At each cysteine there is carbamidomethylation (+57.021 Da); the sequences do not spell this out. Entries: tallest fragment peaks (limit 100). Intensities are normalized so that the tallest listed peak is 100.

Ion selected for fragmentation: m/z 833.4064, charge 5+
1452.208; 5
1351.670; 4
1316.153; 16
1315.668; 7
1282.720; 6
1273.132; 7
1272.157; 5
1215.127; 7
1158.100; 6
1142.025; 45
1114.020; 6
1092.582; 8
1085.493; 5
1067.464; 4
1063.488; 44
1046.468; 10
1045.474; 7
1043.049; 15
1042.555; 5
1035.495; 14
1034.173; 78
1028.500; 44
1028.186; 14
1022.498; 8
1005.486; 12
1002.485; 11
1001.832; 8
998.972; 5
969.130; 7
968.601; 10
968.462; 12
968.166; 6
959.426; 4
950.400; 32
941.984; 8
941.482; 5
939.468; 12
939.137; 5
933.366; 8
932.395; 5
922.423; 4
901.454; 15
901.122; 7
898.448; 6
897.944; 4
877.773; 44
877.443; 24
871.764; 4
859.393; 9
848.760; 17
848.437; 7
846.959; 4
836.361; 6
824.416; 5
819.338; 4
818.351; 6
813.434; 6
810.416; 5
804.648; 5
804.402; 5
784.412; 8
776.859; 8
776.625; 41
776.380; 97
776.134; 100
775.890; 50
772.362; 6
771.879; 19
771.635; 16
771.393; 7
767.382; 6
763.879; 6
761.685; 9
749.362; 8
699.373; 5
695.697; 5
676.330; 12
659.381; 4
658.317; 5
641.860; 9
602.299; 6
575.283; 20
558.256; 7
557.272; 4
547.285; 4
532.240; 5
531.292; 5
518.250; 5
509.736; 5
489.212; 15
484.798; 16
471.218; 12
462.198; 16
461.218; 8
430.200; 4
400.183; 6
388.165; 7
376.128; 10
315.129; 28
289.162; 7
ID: NAEFLTCNIPTSNASNNMVTTEKVEN[Deamidated]GQEPVIKLENR
Conf.: very strong, 98%
Alternative assignments: nothing close
Elemental formula: C174H284N50O64S2; Precursor mass error: +0.2 ppm; Intensity explained: 47%; Bond coverage: 24 of 36; Source protein: Double-stranded RNA-specific adenosine deaminase (ADAR, P55265); Protein's organism: Homo sapiens; Measured neutral mass: 4161.996 Da
Ions assigned: 289.162 (y2 +NR); 531.292 (y4 +LE); 659.381 (y5 +K); 968.601 (y8 +PVI); 484.798 (y8++); 1282.720 (y11 +GQE); 641.860 (y11++); 699.373 (y12++ +N[Deamidated]); 813.434 (y14++ +VE); 941.984 (y16++ +EK); 1043.049 (y18++ +TT); 695.697 (y18+++); 1092.582 (y19++ +V); 1158.100 (y20++ +M); 1215.127 (y21++ +N); 810.416 (y21+++); 1272.157 (y22++ +N); 848.437 (y22+++); 1315.668 (y23++ +S); 877.443 (y23+++); 901.122 (y24+++ +A); 939.137 (y25+++ +N); 1001.832 (y27+++ +TS); 1034.173 (y28+++ +P); 315.129 (b3 +NAE); 462.198 (b4 +F); 575.283 (b5 +L); 676.330 (b6 +T); 836.361 (b7 +C); 950.400 (b8 +N); 1063.488 (b9 +I); 557.272 (b5-H2O); 558.256 (b5-NH3); 658.317 (b6-H2O); 818.351 (b7-H2O); 819.338 (b7-NH3); 932.395 (b8-H2O); 933.366 (b8-NH3); 1045.474 (b9-H2O); 1046.468 (b9-NH3); 547.285 (a5); 1035.495 (a9); 376.128 (int TCN); 388.165 (int CNI); 400.183 (int PTSN); 471.218 (int PTSNA); 489.212 (int LTCN); 877.773 (y23+++ M+1); 901.454 (y24+++ M+1); 939.468 (y25+++ M+1)

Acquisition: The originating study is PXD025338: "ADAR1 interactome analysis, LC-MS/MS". Biological source: Homo sapiens. Sample details: strain: HEK-293T; material: cells. Proteins were digested with trypsin. Peptides were fragmented with HCD and the spectra were recorded on Q Exactive.